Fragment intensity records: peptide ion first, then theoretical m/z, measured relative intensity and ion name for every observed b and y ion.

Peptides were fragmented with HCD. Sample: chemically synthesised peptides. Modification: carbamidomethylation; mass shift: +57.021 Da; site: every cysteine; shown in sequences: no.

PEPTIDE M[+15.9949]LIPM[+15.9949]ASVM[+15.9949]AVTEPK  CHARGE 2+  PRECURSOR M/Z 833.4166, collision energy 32
147.1128 / 0.015 (y1)
244.1656 / 0.205 (y2)
261.1267 / 0.647 (b2)
373.2082 / 0.014 (y3)
374.2108 / 1.000 (b3)
471.2636 / 0.004 (b4)
474.2558 / 0.063 (y4)
573.3243 / 0.030 (y5)
598.2885 / 0.017 (y11^2)
644.3614 / 0.042 (y6)
646.8149 / 0.519 (y12^2)
703.3569 / 0.042 (y13^2)
791.3968 / 0.059 (y7)
890.4652 / 0.021 (y8)
977.4972 / 0.062 (y9)
1048.5343 / 0.116 (y10)
1195.5697 / 0.032 (y11)
1292.6224 / 0.479 (y12)
1293.6251 / 0.131 (b12)
1405.7065 / 0.011 (y13)

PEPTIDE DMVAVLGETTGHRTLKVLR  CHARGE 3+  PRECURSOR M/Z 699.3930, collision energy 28
175.1190 / 0.041 (y1)
247.0747 / 0.396 (b2)
288.2030 / 0.004 (y2)
346.1431 / 0.323 (b3)
387.2714 / 0.004 (y3)
417.1802 / 0.353 (b4)
443.3033 / 0.006 (y7^2)
511.8327 / 0.007 (y8^2)
515.3664 / 0.004 (y4)
516.2487 / 0.165 (b5)
540.3434 / 0.022 (y9^2)
590.8673 / 0.020 (y10^2)
629.3327 / 0.041 (b6)
641.3911 / 0.074 (y11^2)
684.3405 / 0.010 (b13^2)
686.3542 / 0.007 (b7)
705.9124 / 0.091 (y12^2)
729.4981 / 0.007 (y6)
734.4232 / 1.000 (y13^2)
790.9652 / 0.912 (y14^2)
840.4994 / 0.488 (y15^2)
876.0179 / 0.806 (y16^2)
925.5522 / 0.213 (y17^2)

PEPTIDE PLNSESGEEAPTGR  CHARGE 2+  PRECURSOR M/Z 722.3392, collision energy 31
175.1190 / 0.096 (y1)
211.1441 / 0.631 (b2)
232.1404 / 0.069 (y2)
325.1870 / 0.579 (b3)
333.1881 / 0.044 (y3)
412.2191 / 0.187 (b4)
430.2408 / 0.557 (y4)
501.2780 / 0.400 (y5)
541.2617 / 0.173 (b5)
617.2708 / 0.038 (y12^2)
628.2937 / 0.065 (b6)
630.3206 / 0.240 (y6)
673.8127 / 0.053 (y13^2)
759.3632 / 0.104 (y7)
814.3577 / 0.040 (b8)
816.3846 / 0.467 (y8)
903.4166 / 0.924 (y9)
943.4003 / 0.050 (b9)
1014.4374 / 0.124 (b10)
1032.4592 / 0.348 (y10)
1119.4912 / 0.491 (y11)
1233.5342 / 1.000 (y12)
1346.6183 / 0.167 (y13)

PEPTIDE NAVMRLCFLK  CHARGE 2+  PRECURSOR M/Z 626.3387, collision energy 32
147.1128 / 0.970 (y1)
186.0873 / 0.537 (b2)
260.1969 / 0.421 (y2)
285.1557 / 0.351 (b3)
407.2653 / 0.139 (y3)
423.2097 / 0.146 (b7^2)
496.7439 / 0.099 (b8^2)
533.7986 / 0.267 (y8^2)
553.2859 / 0.038 (b9^2)
567.2960 / 0.136 (y4)
569.3172 / 0.286 (y9^2)
572.2973 / 0.156 (b5)
680.3800 / 0.058 (y5)
685.3814 / 0.121 (b6)
836.4811 / 0.125 (y6)
845.4120 / 0.445 (b7)
967.5216 / 0.530 (y7)
992.4805 / 1.000 (b8)
1066.5900 / 0.418 (y8)
1105.5646 / 0.690 (b9)
1137.6271 / 0.057 (y9)

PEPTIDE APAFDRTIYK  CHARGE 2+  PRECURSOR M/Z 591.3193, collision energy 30
147.1128 / 0.622 (y1)
169.0972 / 0.658 (b2)
240.1343 / 0.318 (b3)
310.1761 / 0.204 (y2)
436.7349 / 0.096 (b8^2)
507.2744 / 0.124 (y8^2)
518.2665 / 0.075 (b9^2)
555.8007 / 1.000 (y9^2)
658.3307 / 0.091 (b6)
759.3784 / 0.164 (b7)
872.4625 / 0.302 (b8)
942.5043 / 0.179 (y7)
1013.5414 / 0.288 (y8)
1035.5258 / 0.198 (b9)

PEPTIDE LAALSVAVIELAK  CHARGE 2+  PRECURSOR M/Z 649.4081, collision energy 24
147.1128 / 0.058 (y1)
185.1284 / 0.534 (b2)
218.1499 / 0.043 (y2)
256.1656 / 0.639 (b3)
331.2340 / 0.053 (y3)
369.2496 / 0.254 (b4)
456.2816 / 0.113 (b5)
460.2766 / 0.098 (y4)
521.8290 / 0.032 (y10^2)
555.3501 / 0.113 (b6)
557.3475 / 0.042 (y11^2)
573.3607 / 0.108 (y5)
626.3872 / 0.054 (b7)
672.4291 / 0.186 (y6)
743.4662 / 0.826 (y7)
842.5346 / 0.361 (y8)
929.5666 / 1.000 (y9)
967.5823 / 0.070 (b10)
1042.6506 / 0.284 (y10)
1113.6877 / 0.362 (y11)
1184.7249 / 0.070 (y12)

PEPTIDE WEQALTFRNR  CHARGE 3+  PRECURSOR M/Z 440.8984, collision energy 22
175.1190 / 0.010 (y1)
223.1351 / 0.001 (y3^2)
296.6693 / 0.007 (y4^2)
316.1292 / 0.130 (b2)
347.1932 / 0.026 (y5^2)
403.7352 / 0.046 (y6^2)
439.2538 / 0.260 (y7^2)
444.1878 / 0.013 (b3)
503.2831 / 1.000 (y8^2)
515.2249 / 0.005 (b4)
567.8044 / 0.792 (y9^2)
628.3090 / 0.001 (b5)
693.3791 / 0.002 (y5)

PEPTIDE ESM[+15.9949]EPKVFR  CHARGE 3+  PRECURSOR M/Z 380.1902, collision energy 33
175.1190 / 0.542 (y1)
275.1790 / 0.036 (y4^2)
322.1874 / 1.000 (y2)
323.7054 / 0.525 (y5^2)
364.1173 / 0.025 (b3)
388.2267 / 0.055 (y6^2)
421.2558 / 0.921 (y3)
461.7444 / 0.063 (y7^2)
505.2604 / 0.070 (y8^2)
549.3508 / 0.420 (y4)
646.4035 / 0.540 (y5)
775.4461 / 0.169 (y6)

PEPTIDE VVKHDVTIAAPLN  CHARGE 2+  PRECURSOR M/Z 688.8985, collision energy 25
133.0608 / 0.047 (y1)
199.1441 / 0.013 (b2)
246.1448 / 0.037 (y2)
327.2391 / 0.005 (b3)
343.1976 / 1.000 (y3)
390.2242 / 0.002 (b7^2)
414.2347 / 0.169 (y4)
446.7662 / 0.006 (b8^2)
464.2980 / 0.006 (b4)
482.2847 / 0.022 (b9^2)
485.2718 / 0.051 (y5)
517.8033 / 0.115 (b10^2)
566.3297 / 0.214 (b11^2)
579.3250 / 0.015 (b5)
589.8300 / 0.014 (y11^2)
598.3559 / 0.015 (y6)
622.8717 / 0.229 (b12^2)
639.3643 / 0.005 (y12^2)
678.3933 / 0.048 (b6)
699.4036 / 0.014 (y7)
779.4410 / 0.029 (b7)
798.4720 / 0.002 (y8)
892.5251 / 0.080 (b8)
963.5622 / 0.124 (b9)
1034.5994 / 0.530 (b10)
1050.5579 / 0.011 (y10)
1131.6521 / 0.002 (b11)
1178.6528 / 0.006 (y11)
1244.7361 / 0.014 (b12)

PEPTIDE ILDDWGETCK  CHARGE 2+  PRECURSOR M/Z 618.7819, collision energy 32
147.1128 / 0.049 (y1)
227.1754 / 0.288 (b2)
307.1435 / 0.168 (y2)
342.2024 / 0.064 (b3)
390.6709 / 0.009 (y6^2)
408.1911 / 0.233 (y3)
457.2293 / 0.049 (b4)
537.2337 / 0.063 (y4)
562.2399 / 0.025 (y9^2)
594.2552 / 0.350 (y5)
643.3086 / 0.012 (b5)
780.3345 / 0.365 (y6)
895.3615 / 0.210 (y7)
1010.3884 / 1.000 (y8)
1123.4724 / 0.296 (y9)